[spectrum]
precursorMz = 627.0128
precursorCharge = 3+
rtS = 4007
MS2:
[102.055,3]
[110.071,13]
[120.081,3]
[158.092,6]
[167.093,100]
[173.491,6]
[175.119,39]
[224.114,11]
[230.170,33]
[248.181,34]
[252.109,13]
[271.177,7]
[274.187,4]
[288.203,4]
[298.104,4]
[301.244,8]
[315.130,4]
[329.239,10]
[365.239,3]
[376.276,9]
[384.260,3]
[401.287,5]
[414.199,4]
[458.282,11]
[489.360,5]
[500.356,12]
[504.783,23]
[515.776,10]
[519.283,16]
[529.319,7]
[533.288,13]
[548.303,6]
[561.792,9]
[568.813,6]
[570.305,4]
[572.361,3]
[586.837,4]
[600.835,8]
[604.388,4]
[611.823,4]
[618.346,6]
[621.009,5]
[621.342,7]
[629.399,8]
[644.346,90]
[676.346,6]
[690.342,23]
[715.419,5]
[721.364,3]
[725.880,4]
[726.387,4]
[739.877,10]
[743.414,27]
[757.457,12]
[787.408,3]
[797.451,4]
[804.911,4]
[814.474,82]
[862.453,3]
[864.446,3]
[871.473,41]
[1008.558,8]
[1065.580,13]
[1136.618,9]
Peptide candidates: {"[TMT6plex]-VEADVAGH[Carbamidomethyl]GQEVLIR": 0.90}
Error: +0.2 ppm
Intensity explained: 69%
Backbone bonds with an ion: 14 of 14
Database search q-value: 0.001
Observed mass: 1878.017 Da
Order not fixed by the main ion series: none
Fragment matches:
ion	m/z
imm. E	102.055
imm. H	110.071
y1-NH3	158.092
y1	175.119
int GH[Carbamidomethyl]-CO	224.114
tag ion	230.170
int GH[Carbamidomethyl]	252.109
y2-NH3	271.177
y2	288.203
a1	301.244
int GQE	315.130
b1	329.239
y3-NH3	384.260
y3	401.287
int GQEV	414.199
b2	458.282
y4	500.356
y8++	504.783
b3	529.319
b9++	561.792
y10++	568.813
y11++	618.346
precursor-H2O+++	621.009
precursor-NH3+++	621.342
y5	629.399
b4	644.346
b11++	690.342
a5	715.419
b12++	739.877
b5	743.414
y6	757.457
b13-H2O++	787.408
y7-NH3	797.451
y7	814.474
b7	871.473
y8	1008.558
y9	1065.580
y10	1136.618

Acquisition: This one is from Sus scrofa domesticus. The sample: strain: Large White; material: myocardial tissue. The sample was digested using trypsin. The fragmentation method was HCD, and the measurements were made on Orbitrap Fusion.